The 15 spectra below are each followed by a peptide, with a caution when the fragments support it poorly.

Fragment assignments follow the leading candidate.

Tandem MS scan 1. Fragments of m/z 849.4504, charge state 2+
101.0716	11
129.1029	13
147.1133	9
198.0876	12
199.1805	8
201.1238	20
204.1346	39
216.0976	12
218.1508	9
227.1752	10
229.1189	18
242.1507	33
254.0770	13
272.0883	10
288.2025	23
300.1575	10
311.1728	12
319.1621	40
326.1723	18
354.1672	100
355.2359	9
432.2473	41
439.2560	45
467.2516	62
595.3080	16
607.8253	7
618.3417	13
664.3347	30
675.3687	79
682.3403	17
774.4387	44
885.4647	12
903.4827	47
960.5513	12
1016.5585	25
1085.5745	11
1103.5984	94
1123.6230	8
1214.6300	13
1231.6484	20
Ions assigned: y1 +K 147.1133, y2 +G 204.1346, y3 +D 319.1621, y4 +L 432.2473, y6 +SV 618.3417, y7 +G 675.3687, y8 +V 774.4387, y9 +E 903.4827, y10 +L 1016.5585, y11 +S 1103.5984, y12 +Q 1231.6484, b3 +[-17.0265]-QEL 354.1672, b4 +L 467.2516, b5 +Q 595.3080, b6 +S 682.3403, y1-H2O 129.1029, y9-H2O 885.4647, y12-NH3 1214.6300, b6-H2O 664.3347, a3 326.1723, a4 439.2560, int QS-H2O 198.0876, int LL-CO 199.1805, int SL 201.1238, int QS 216.0976, int LL 227.1752, int EV 229.1189, int LQ 242.1507, int LLQ 355.2359, imm(Q) 101.0716
Plausible peptides: {"[-17.0265]-QELLQSLEVGSVLDGK": "99%"}

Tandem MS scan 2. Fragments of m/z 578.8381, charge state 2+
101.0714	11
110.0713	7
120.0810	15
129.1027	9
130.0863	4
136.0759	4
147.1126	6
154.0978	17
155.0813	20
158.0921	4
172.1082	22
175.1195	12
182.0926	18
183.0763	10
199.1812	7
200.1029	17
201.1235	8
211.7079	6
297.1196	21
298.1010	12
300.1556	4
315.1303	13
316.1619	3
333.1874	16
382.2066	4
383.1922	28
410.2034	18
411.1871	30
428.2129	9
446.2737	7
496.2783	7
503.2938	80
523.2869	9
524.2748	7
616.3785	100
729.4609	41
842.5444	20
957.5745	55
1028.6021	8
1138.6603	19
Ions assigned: y1 +R 175.1195, y3 +GT 333.1874, y4 +I 446.2737, y5 +G 503.2938, y6 +I 616.3785, y7 +I 729.4609, y8 +L 842.5444, y9 +D 957.5745, y10 +A 1028.6021, b2 +QA 200.1029, b3 +D 315.1303, b4 +L 428.2129, y1-NH3 158.0921, y3-NH3 316.1619, b2-H2O 182.0926, b2-NH3 183.0763, b3-H2O 297.1196, b3-NH3 298.1010, b4-H2O 410.2034, b4-NH3 411.1871, b5-H2O 523.2869, b5-NH3 524.2748, a1 101.0714, a2 172.1082, int ADL 300.1556
Plausible peptides: {"QADLIIGIGTR": "99%"}

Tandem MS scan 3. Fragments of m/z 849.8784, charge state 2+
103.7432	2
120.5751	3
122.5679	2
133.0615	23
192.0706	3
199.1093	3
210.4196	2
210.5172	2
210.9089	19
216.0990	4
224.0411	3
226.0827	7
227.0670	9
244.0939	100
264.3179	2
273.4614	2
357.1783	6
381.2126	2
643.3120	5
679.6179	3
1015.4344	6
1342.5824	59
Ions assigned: y3 +AYK 381.2126, y5 +FD 643.3120, y8 +DEQ 1015.4344, y11 +PTE 1342.5824, b2 +DQ 244.0939, b3 +L 357.1783, b2-H2O 226.0827, b2-NH3 227.0670, a2 216.0990, int PT 199.1093
Plausible peptides: {"DQLPTEDEQFDAYK": "90%"}

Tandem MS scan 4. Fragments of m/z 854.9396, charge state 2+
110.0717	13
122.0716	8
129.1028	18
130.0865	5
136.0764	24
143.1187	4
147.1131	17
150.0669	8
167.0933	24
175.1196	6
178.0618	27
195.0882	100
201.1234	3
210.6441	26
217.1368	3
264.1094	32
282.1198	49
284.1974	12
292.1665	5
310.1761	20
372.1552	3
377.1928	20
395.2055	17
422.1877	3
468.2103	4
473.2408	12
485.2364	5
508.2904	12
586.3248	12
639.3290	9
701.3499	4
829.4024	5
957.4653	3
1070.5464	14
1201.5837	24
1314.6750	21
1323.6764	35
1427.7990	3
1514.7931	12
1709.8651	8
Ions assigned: y1 +K 147.1131, y2 +Y 310.1761, y3 +Y 473.2408, y4 +L 586.3248, y5 +D 701.3499, y6 +Q 829.4024, y7 +Q 957.4653, y8 +I 1070.5464, y9 +M 1201.5837, y10 +L 1314.6750, y12 +SI 1514.7931, b2 +GH 195.0882, b3 +S 282.1198, b4 +I 395.2055, b5 +L 508.2904, b6 +M 639.3290, y1-H2O 129.1028, y1-NH3 130.0865, y2-H2O 292.1665, b3-H2O 264.1094, b4-H2O 377.1928, a2 167.0933, int SI 201.1234, int IQQD 485.2364, imm(H) 110.0717, imm(Y) 136.0764
Plausible peptides: {"GHSILMIQQDLYYK": "99%"}

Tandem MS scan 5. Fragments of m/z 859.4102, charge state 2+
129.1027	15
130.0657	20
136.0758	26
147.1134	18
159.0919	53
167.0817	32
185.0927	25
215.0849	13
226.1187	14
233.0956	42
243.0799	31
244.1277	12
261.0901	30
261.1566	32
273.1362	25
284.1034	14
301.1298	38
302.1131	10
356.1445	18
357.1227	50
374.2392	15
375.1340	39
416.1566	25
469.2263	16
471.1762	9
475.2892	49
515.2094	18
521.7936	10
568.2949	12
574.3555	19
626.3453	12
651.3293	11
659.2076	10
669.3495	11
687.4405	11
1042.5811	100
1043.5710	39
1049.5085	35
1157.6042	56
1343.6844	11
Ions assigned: y1 +K 147.1134, y2 +N 261.1566, y3 +L 374.2392, y4 +T 475.2892, y5 +V 574.3555, y6 +I 687.4405, y9 +PEE 1042.5811, y9++ 521.7936, y10 +D 1157.6042, y11 +W 1343.6844, b2 +EM 261.0901, b3 +N 375.1340, y1-H2O 129.1027, y2-NH3 244.1277, b2-H2O 243.0799, b3-H2O 357.1227, b5-NH3 659.2076, a2 233.0956, int NW-CO 273.1362, int NW 301.1298, int WD 302.1131, int PEE 356.1445, int NWD 416.1566, int PEEI 469.2263, int DPEE 471.1762, int PEEIV 568.2949, int PEEIVT 669.3495, imm(W) 159.0919
Plausible peptides: {"EMNWDPEEIVTLNK": "99%"}

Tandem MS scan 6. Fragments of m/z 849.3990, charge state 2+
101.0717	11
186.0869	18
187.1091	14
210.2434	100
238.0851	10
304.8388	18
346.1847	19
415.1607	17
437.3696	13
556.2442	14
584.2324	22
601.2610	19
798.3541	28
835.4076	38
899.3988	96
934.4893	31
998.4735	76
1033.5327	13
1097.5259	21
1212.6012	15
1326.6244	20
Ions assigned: y3 +GNR 346.1847, y7 798.3541, y8 +T 899.3988, y9 +V 998.4735, y10 +V 1097.5259, y12 +ND 1326.6244, b2 +VS 187.1091, b6 601.2610, y8-CH4SO 835.4076, b6-NH3 584.2324, int GQ 186.0869, int GQND 415.1607, imm(Q) 101.0717
Plausible peptides: {"VSGQNDVVTGTFM[+15.9949]GNR": "90%"}

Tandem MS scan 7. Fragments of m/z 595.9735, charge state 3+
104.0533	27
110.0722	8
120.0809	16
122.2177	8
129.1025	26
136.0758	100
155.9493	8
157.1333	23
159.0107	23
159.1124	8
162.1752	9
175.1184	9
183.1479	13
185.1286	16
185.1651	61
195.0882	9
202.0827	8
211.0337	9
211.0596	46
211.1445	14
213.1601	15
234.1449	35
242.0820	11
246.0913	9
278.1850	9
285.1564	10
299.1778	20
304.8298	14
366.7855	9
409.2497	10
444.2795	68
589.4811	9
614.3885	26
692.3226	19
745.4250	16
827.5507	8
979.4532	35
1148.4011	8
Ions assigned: y2 +SK 234.1449, y4 +PI 444.2795, y6 +GL 614.3885, y7 +M 745.4250, b6 692.3226, y1-H2O 129.1025, imm(M) 104.0533, imm(Y) 136.0758
Plausible peptides: {"KIDGDYYSVMGLPISK": "45%", "KIDGDYYSVMGIPISK": "45%"}

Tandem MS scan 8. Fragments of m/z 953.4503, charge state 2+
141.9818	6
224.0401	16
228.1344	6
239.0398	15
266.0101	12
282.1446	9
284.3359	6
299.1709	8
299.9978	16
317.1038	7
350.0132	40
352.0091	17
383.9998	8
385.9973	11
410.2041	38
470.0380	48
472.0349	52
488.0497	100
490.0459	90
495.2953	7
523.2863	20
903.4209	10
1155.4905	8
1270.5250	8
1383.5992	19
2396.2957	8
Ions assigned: y8 903.4209, y10 +HD 1155.4905, y11 +D 1270.5250, y12 +L 1383.5992, b3 +[-17.0265]-QAV 282.1446, b4 +Q 410.2041, b5 +I 523.2863, a5 495.2953
Plausible peptides: {"[-17.0265]-QAVQILDHDIRGEQDGE": "90%"}

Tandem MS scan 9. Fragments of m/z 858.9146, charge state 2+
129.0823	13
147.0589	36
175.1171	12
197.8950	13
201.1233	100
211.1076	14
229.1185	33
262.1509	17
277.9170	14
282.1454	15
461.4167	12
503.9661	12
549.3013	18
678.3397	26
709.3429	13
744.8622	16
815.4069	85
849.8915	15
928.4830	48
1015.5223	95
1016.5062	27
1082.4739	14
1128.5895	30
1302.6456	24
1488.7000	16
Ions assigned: y1 +R 175.1171, y2 +S 262.1509, y5 +STV 549.3013, y6 +E 678.3397, y7 +H 815.4069, y8 +L 928.4830, y9 +S 1015.5223, y10 +L 1128.5895, y11 +C[+71.0371] 1302.6456, y12++ +D 709.3429, y13 +A 1488.7000, y13++ 744.8622, b2 +EV 229.1185, b2-H2O 211.1076, b3-H2O 282.1454, a2 201.1233
Plausible peptides: {"EVADC[+71.0371]LSLHESTVSR": "90%"}

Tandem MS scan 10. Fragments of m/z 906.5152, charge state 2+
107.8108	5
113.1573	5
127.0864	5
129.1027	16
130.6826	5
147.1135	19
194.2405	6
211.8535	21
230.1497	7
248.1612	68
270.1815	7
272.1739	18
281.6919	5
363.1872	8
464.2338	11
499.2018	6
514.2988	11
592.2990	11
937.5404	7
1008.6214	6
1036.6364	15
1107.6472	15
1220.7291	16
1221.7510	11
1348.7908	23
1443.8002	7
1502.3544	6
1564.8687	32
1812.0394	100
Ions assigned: y1 +K 147.1135, y2 +T 248.1612, y3 +D 363.1872, y4 +T 464.2338, y5 +Q 592.2990, y13 1443.8002, b3 +GIV 270.1815, b9 937.5404, b11 +VA 1107.6472, b12 +L 1220.7291, b13 +Q 1348.7908, b15 +TD 1564.8687, y1-H2O 129.1027, y2-H2O 230.1497
Plausible peptides: {"GIVVREPSVVALQTDTK": "99%"}

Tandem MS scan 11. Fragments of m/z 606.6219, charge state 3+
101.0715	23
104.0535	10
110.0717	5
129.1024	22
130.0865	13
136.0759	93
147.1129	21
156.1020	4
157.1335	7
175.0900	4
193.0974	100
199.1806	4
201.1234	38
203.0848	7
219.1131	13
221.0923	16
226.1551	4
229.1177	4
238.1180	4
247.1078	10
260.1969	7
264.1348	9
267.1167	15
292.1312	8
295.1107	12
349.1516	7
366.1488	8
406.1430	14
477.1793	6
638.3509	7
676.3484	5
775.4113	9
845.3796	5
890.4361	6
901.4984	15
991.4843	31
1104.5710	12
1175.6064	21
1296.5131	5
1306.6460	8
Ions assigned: y1 +K 147.1129, y2 +L 260.1969, y5 +SQY 638.3509, y6 +H 775.4113, y7 +D 890.4361, y8 +T 991.4843, y9 +I 1104.5710, y10 +A 1175.6064, y11 +M 1306.6460, b2 +GY 221.0923, b3 +Q 349.1516, y1-H2O 129.1024, y1-NH3 130.0865, b2-H2O 203.0848, a2 193.0974, int YQ-CO 264.1348, int YM-CO 267.1167, int YQ 292.1312, int YM 295.1107, int YMA 366.1488, imm(Q) 101.0715, imm(M) 104.0535, imm(H) 110.0717, imm(Y) 136.0759
Plausible peptides: {"GYQYMAITDHSQYLK": "99%"}

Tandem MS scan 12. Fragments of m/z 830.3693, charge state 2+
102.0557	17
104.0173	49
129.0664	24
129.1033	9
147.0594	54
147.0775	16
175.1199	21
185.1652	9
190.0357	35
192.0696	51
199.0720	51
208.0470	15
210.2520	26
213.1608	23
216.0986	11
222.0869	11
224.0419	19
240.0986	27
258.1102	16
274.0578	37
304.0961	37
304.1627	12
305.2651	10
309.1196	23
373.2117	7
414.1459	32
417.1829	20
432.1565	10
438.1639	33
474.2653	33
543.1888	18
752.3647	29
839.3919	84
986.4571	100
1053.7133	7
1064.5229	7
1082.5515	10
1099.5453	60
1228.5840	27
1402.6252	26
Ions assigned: y1 +R 175.1199, y2 +E 304.1627, y4 +AV 474.2653, y6 +YD 752.3647, y7 +S 839.3919, y8 +F 986.4571, y9 +L 1099.5453, y10 +E 1228.5840, y11 +C[+71.0371] 1402.6252, b2 +EQ 258.1102, b3 +C[+71.0371] 432.1565, b2-H2O 240.0986, b3-H2O 414.1459, b4-H2O 543.1888, a1 102.0557, int C[+71.0371]E 304.0961, int C[+71.0371]EL 417.1829
Plausible peptides: {"EQC[+71.0371]ELFSYDAVER": "90%"}

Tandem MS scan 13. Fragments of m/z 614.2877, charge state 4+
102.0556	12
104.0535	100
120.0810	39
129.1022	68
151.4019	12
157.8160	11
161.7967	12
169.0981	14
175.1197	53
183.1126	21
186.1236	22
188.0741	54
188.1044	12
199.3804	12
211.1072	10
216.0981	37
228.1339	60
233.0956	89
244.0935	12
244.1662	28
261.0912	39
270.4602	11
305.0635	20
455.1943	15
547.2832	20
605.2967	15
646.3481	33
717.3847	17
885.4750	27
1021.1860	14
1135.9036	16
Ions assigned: y1 +R 175.1197, y4 +EKD 547.2832, y5 +V 646.3481, y6 +A 717.3847, y8 +PA 885.4750, b2 +ME 261.0912, a2 233.0956, int PA 169.0981, int TN-CO 188.1044, int TN 216.0981, int NE 244.0935, imm(E) 102.0556, imm(M) 104.0535
Plausible peptides: {"METNEQTMPTKYDPAAVEKDR": "90%"}

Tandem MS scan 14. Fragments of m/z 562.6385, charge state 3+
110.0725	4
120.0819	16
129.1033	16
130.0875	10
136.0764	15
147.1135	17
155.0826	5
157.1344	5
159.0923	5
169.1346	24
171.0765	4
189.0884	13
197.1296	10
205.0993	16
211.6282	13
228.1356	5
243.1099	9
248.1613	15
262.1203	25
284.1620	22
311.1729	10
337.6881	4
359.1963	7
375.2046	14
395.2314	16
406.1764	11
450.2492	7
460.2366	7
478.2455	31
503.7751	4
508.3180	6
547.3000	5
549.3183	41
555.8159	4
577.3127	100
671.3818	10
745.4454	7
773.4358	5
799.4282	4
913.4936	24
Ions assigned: y1 +K 147.1135, y2 +T 248.1613, y3 +F 395.2314, y4 +I 508.3180, y5 +Y 671.3818, y6 +Q 799.4282, y7 +N 913.4936, b4 478.2455, b5 +V 577.3127, b6++ +P 337.6881, b7 +V 773.4358, y1-H2O 129.1033, y1-NH3 130.0875, b4-H2O 460.2366, a4 450.2492, a5 549.3183, a7 745.4454, int VP-CO 169.1346, int VP 197.1296, int NQ 243.1099, int SVP 284.1620, int PVN 311.1729, int NQY 406.1764, imm(F) 120.0819, imm(Y) 136.0764
Plausible peptides: {"RFSSVPVNQYIFTK": "99%"}

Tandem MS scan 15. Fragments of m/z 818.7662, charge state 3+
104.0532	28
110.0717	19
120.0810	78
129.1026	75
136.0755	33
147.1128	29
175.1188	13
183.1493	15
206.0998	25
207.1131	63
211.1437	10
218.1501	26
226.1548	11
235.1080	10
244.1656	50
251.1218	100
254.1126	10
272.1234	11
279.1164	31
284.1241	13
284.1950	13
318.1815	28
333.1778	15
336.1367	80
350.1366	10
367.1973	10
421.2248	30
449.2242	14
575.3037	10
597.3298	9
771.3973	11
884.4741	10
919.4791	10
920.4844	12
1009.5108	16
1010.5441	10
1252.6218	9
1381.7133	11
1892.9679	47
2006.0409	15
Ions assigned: y1 +K 147.1128, y2 +A 218.1501, y3 +D 333.1778, y5 +LE 575.3037, y9 1009.5108, y17 1892.9679, y18 +L 2006.0409, b2 +MF 279.1164, b3 +G 336.1367, b4 +L 449.2242, y1-H2O 129.1026, a2 251.1218, a4 421.2248, int LP-CO 183.1493, int SF-CO 207.1131, int LP 211.1437, int SF 235.1080, int PSS-H2O 254.1126, int PSS 272.1234, int GLL 284.1950, int FGL 318.1815, imm(M) 104.0532, imm(F) 120.0810
Plausible peptides: {"MFGLLPSSLKEEITSFVLEDAK": "90%"}

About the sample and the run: The sample derives from Bacillus subtilis subsp. subtilis str. 168. Enzymatic digestion was performed using trypsin. Tandem mass spectra were obtained on Q Exactive.